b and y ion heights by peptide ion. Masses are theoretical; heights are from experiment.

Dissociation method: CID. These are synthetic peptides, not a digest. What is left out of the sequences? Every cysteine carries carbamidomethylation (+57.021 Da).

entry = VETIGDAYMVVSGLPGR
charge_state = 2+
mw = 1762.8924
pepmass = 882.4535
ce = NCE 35
m/z | Intensity | Ion
1435.714 | 1000 | b14
329.193 | 700 | y3
586.331 | 610 | y6
685.399 | 420 | y7
499.299 | 370 | y5
1078.571 | 320 | y10
915.508 | 310 | y9
1178.576 | 250 | b11
1321.657 | 250 | y13
784.468 | 240 | y8
1079.508 | 190 | b10
1265.608 | 160 | b12
442.277 | 130 | y4
1322.630 | 130 | b13
849.399 | 100 | b8
1149.609 | 100 | y11
686.336 | 90 | b7
980.439 | 90 | b9
1264.635 | 80 | y12
768.398 | 70 | y15^2
1434.741 | 60 | y14
330.166 | 30 | b3
1535.789 | 30 | y15
443.250 | 20 | b4
500.271 | 20 | b5
615.298 | 20 | b6
1589.788 | 20 | b16
1532.766 | 10 | b15

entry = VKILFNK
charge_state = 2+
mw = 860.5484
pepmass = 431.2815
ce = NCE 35
m/z | Intensity | Ion
634.392 | 1000 | y5
381.747 | 270 | y6^2
521.308 | 250 | y4
228.171 | 220 | b2
408.224 | 120 | y3
341.255 | 110 | b3
601.407 | 60 | b5
454.339 | 50 | b4
715.450 | 50 | b6
147.113 | 40 | y1
261.156 | 40 | y2
762.487 | 30 | y6

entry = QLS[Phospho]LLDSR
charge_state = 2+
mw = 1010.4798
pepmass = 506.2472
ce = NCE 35
m/z | Intensity | Ion
262.151 | 1000 | y2
490.262 | 980 | y4
377.178 | 880 | y3
302.177 | 420 | y5^2
750.343 | 350 | b6
442.218 | 320 | y7^2
635.316 | 290 | b5
175.119 | 220 | y1
770.344 | 210 | y6
242.150 | 120 | b2
409.148 | 120 | b3
522.232 | 110 | b4
603.346 | 110 | y5
837.375 | 100 | b7
883.428 | 80 | y7

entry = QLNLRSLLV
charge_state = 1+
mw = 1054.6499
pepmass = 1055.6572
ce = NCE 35
m/z | Intensity | Ion
938.578 | 1000 | b8
625.378 | 290 | b5
825.494 | 170 | b7
712.410 | 140 | b6
700.472 | 120 | y6
814.515 | 70 | y7
587.388 | 60 | y5
469.277 | 40 | b4
356.193 | 30 | b3
927.599 | 30 | y8